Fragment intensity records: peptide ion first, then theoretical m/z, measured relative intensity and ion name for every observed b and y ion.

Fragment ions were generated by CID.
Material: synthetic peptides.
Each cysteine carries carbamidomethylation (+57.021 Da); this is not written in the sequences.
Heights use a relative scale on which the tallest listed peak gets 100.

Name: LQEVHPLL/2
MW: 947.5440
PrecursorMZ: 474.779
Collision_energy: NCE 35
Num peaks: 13
242.150 3 b2
245.186 15 y2
342.239 8 y3
352.690 9 b6++
354.208 5 y6++
371.193 3 b3
409.232 100 b7++
418.237 33 y7++
607.320 7 b5
704.373 13 b6
707.409 5 y6
817.457 32 b7
835.467 12 y7

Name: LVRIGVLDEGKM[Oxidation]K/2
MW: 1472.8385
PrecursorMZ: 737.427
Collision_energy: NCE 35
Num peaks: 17
294.148 9 y2
369.261 5 b3
479.265 9 y4
526.809 9 b10++
553.300 5 y10++
590.856 18 b11++
608.307 36 y5
631.350 5 y11++
638.435 9 b6
664.374 23 b12++
723.334 9 y6
751.519 9 b7
866.546 100 b8
995.588 27 b9
1052.610 9 b10
1105.592 5 y10
1180.705 45 b11

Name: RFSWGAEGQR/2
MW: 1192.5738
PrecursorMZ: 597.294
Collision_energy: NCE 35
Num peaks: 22
175.119 12 y1
303.178 4 y2
304.177 6 b2
309.154 2 y6++
360.199 82 y3
391.209 8 b3
417.698 6 b7++
445.709 4 y8++
446.209 2 b8++
489.242 8 y4
510.238 2 b9++
560.279 10 y5
577.288 16 b4
617.300 14 y6
634.310 14 b5
705.347 26 b6
803.379 14 y7
834.389 100 b7
890.411 22 y8
891.411 20 b8
1019.469 34 b9
1037.480 36 y9

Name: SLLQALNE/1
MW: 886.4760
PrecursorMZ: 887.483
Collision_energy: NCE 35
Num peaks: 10
262.103 1 y2
314.207 4 b3
375.187 1 y3
442.266 8 b4
446.225 9 y4
513.303 34 b5
574.283 20 y5
626.387 100 b6
687.367 26 y6
740.430 49 b7